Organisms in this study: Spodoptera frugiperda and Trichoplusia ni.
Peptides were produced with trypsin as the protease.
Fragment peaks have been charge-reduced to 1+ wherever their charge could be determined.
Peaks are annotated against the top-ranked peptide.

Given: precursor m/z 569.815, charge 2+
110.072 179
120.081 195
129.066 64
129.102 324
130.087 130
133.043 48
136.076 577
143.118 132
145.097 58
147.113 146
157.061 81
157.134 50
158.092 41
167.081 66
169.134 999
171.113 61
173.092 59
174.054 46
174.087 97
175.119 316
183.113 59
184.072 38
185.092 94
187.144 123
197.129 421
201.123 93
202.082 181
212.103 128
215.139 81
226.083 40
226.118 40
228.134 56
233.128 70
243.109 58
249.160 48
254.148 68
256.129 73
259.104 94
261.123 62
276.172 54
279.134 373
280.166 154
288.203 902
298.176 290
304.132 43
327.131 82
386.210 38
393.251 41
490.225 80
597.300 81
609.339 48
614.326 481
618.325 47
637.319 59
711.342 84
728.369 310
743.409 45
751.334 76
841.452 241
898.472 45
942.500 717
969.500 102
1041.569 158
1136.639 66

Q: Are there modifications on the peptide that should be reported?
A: No.

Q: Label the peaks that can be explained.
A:
  175.119 y(1)
  288.203 y(2)
  614.326 y(5)
  728.369 y(6)
  841.452 y(7)
  942.500 y(8)
  1041.569 y(9)
  197.129 b(2)
  298.176 b(3)
  158.092 y(1)-NH3
  597.300 y(5)-NH3
  711.342 y(6)-NH3
  280.166 b(3)-H2O
  393.251 b(4)-H2O
  169.134 a(2)
  183.113 int VT-H2O
  187.144 int TL-CO
  201.123 int VT
  212.103 int NP
  215.139 int TL
  228.134 int LN
  327.131 int PND

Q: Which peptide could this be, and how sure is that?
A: PVTLNPNDIR
Assignment confidence: 0.99